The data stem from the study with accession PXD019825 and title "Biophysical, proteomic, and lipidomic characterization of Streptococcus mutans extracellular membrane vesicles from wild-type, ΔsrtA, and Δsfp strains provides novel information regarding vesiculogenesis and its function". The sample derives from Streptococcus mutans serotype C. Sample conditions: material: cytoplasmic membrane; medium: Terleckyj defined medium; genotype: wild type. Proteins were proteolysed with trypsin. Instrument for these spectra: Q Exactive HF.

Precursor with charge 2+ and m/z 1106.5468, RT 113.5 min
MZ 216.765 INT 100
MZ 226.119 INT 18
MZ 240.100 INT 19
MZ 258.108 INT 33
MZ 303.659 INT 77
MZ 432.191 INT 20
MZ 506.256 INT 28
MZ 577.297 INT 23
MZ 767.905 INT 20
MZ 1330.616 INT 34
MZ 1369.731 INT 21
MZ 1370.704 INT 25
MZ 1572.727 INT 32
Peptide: GVEQILNQYFNSELASGNTK
Est. probability: 0.60
Alternatives: anything else (0.40)
Observed mass: 2211.079 Da
Labelled peaks:
mz,ion
506.256,y5
577.297,y6
1330.616,y12
1572.727,y14